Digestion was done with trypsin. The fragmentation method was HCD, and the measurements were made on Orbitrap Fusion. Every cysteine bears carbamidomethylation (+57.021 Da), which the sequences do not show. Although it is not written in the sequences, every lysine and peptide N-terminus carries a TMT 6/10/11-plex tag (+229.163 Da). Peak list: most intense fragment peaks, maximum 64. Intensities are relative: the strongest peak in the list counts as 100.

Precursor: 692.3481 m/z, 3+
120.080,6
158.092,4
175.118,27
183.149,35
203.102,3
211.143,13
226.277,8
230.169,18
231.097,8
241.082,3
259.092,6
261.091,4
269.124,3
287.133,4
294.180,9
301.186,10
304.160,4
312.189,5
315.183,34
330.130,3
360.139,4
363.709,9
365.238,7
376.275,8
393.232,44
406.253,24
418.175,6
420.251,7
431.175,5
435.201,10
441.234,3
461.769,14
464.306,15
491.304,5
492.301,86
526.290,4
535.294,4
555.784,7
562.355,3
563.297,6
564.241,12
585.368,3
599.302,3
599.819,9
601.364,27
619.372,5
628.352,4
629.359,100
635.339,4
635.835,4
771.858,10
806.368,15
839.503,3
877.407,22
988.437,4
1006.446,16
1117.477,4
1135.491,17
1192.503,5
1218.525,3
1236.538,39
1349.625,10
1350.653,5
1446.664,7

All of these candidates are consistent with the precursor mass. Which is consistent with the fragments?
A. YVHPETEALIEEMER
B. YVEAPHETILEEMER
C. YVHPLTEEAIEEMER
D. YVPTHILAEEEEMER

Candidate C: YVHPLTEEAIEEMER.

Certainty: 0.99
Matched peaks: b3 = 629.36 | b2 = 492.30 | b1 = 393.23 | y10 = 1236.54 | int. PL-CO = 183.15 | b3 2+ = 315.18 | a3 = 601.36 | y1 = 175.12 | y7 = 877.41 | whole tag = 230.17 | y9 = 1135.49 | y8 = 1006.45 | y6 = 806.37 | a2 = 464.31 | b6-H2O 2+ = 461.77 | int. PL = 211.14 | y4 = 564.24 | y3 = 435.20 | y11 = 1349.63 | b8 2+ = 599.82 | int. PLT-H2O = 294.18 | b4 2+ = 363.71 | int. TE = 231.10 | a1 = 365.24 | y12 = 1446.66 | b5 2+ = 420.25 | int. EE = 259.09 | y3-NH3 = 418.18 | int. TEEA = 431.18 | int. PLT = 312.19 | y8-H2O = 988.44 | b9 2+ iso1 = 635.84 | b9 2+ = 635.34 | y2 = 304.16 | int. TEE = 360.14 | b7 2+ = 535.29 | int. EM = 261.09 | y1-NH3 = 158.09 | y2-NH3 = 287.13 | b7-H2O 2+ = 526.29 | y9-H2O = 1117.48 | int. EE-H2O = 241.08 | y10-H2O = 1218.53 | int. TE-CO = 203.10 | int. PLTE = 441.23 | int. EEA = 330.13 | b5 = 839.50